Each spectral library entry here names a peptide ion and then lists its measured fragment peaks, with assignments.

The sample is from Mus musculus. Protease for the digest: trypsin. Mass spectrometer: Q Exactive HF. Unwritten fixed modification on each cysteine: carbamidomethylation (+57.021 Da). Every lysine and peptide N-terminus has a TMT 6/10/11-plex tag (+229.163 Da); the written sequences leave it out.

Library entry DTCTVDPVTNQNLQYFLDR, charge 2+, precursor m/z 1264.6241
  101.071 : 427 (immonium Q)
  110.072 : 392
  112.088 : 580 (immonium R-NH3)
  116.071 : 690
  120.081 : 792 (immonium F)
  136.076 : 452 (immonium Y)
  138.055 : 557
  158.093 : 806 (y1-NH3)
  169.134 : 445
  175.119 : 6376 (y1)
  176.160 : 461
  188.160 : 637
  228.135 : 469 (NL internal)
  230.171 : 4638 (whole tag)
  243.109 : 553 (NQ internal)
  248.181 : 401
  273.120 : 679 (y2-NH3)
  273.213 : 1782
  283.144 : 402 (YF-CO internal)
  290.147 : 459 (y2)
  311.139 : 429 (YF internal)
  345.197 : 4877 (b1)
  356.192 : 489 (QNL internal)
  361.183 : 690
  376.276 : 652
  386.203 : 379 (y3-NH3)
  403.231 : 616 (y3)
  412.219 : 407 (PVTN internal)
  418.250 : 1383 (a2)
  446.245 : 1708 (b2)
  515.266 : 559
  540.279 : 463 (PVTNQ internal)
  550.299 : 795 (y4)
  571.286 : 381
  578.282 : 1892 (a3)
  606.277 : 2954 (b3)
  616.314 : 512
  637.296 : 552
  654.324 : 366 (PVTNQN internal)
  663.295 : 1042
  676.327 : 542
  679.330 : 2447 (a4)
  689.314 : 1327 (b4-H2O)
  707.325 : 3501 (b4)
  713.362 : 785 (y5)
  734.373 : 422
  767.407 : 472
  778.400 : 1368 (a5)
  788.382 : 595 (b5-H2O)
  806.393 : 1858 (b5)
  824.400 : 455 (y6-NH3)
  849.436 : 677
  877.392 : 515
  903.410 : 753 (b6-H2O)
  921.420 : 9999 (b6)
  954.506 : 636 (y7)
  1018.472 : 393 (b7)
  1068.550 : 369 (y8)
  1117.541 : 903 (b8)
  1310.653 : 531 (y10)
  1411.694 : 597 (y11)
  1590.806 : 563 (y13-NH3)
  1607.820 : 4030 (y13)
  1608.823 : 4516 (y13 isotope)
Conf.: firm

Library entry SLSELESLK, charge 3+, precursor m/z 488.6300
  102.055 : 2642 (immonium E)
  110.072 : 539
  120.081 : 654
  136.076 : 639
  153.066 : 127
  169.134 : 387
  172.072 : 501
  173.128 : 1175 (LS-CO internal)
  173.150 : 274
  175.119 : 357
  175.157 : 259
  176.159 : 312
  181.061 : 201
  186.153 : 214
  188.160 : 221
  189.087 : 215 (SE-CO internal)
  197.129 : 410
  199.072 : 570 (SE-H2O internal)
  201.124 : 273 (LS internal)
  215.139 : 288 (EL-CO internal)
  217.082 : 123 (SE internal)
  229.167 : 268
  230.170 : 4194 (whole tag)
  243.109 : 438
  243.134 : 290 (EL internal)
  245.184 : 117 (y2^2)
  248.180 : 232
  266.150 : 270
  289.207 : 248 (a1)
  292.085 : 252
  317.202 : 1376 (b1)
  332.234 : 231
  345.197 : 283
  359.249 : 307 (y1-NH3)
  366.159 : 111
  375.272 : 567
  376.276 : 9999 (y1)
  386.260 : 303
  394.154 : 319
  402.291 : 561 (a2)
  412.275 : 206 (b2-H2O)
  430.287 : 1716 (b2)
  433.298 : 592
  458.282 : 610
  471.350 : 111 (y2-H2O)
  499.308 : 1457 (b3-H2O)
  517.319 : 2846 (b3)
  558.382 : 193 (y3-H2O)
  559.293 : 227
  571.365 : 585
  576.392 : 3190 (y3)
  600.357 : 266
  617.364 : 111
  618.367 : 2881 (a4)
  628.351 : 906 (b4-H2O)
  645.361 : 431
  646.361 : 7944 (b4)
  687.423 : 570 (y4-H2O)
  705.435 : 827 (y4)
  713.439 : 247
  731.449 : 504 (a5)
  759.446 : 1443 (b5)
  888.495 : 376 (b6)
  957.506 : 343 (b7-H2O)
Conf.: firm

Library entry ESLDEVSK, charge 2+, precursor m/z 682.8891
  102.056 : 437 (immonium E)
  110.072 : 6988
  167.093 : 344
  171.076 : 174
  173.150 : 466
  175.119 : 331
  175.156 : 395
  176.160 : 721
  186.153 : 668
  188.160 : 930
  195.088 : 809
  214.377 : 311
  214.389 : 287
  229.167 : 334
  230.170 : 9999 (whole tag)
  245.077 : 160
  248.180 : 264
  251.150 : 167
  290.161 : 305
  301.243 : 174
  302.560 : 157
  308.171 : 261
  313.243 : 277
  316.150 : 172 (SLD internal)
  329.239 : 292
  331.218 : 2289 (a1)
  359.213 : 2401 (b1)
  376.276 : 2613 (y1)
  386.260 : 307
  402.257 : 495
  418.251 : 525 (a2)
  446.245 : 2106 (b2)
  463.308 : 2115 (y2)
  505.319 : 1060
  531.296 : 769
  531.336 : 555 (a3)
  559.328 : 525 (b3)
  562.377 : 1014 (y3)
  618.331 : 604
  620.346 : 309
  657.341 : 319
  673.408 : 385 (y4-H2O)
  674.357 : 3877 (b4)
  691.421 : 1666 (y4)
  721.396 : 600
  775.403 : 1012 (a5)
  776.400 : 1837
  803.400 : 3161 (b5)
  804.396 : 4866
  806.457 : 645
  822.443 : 721
  874.469 : 380 (a6)
  889.485 : 456
  902.466 : 1104 (b6)
  917.479 : 1390
  919.528 : 312 (y6)
  935.534 : 213
  992.541 : 468
  1006.565 : 840 (y7)
  1007.517 : 458
  1135.608 : 240
  1189.625 : 285
  1206.641 : 781
  1207.643 : 1495
Conf.: firm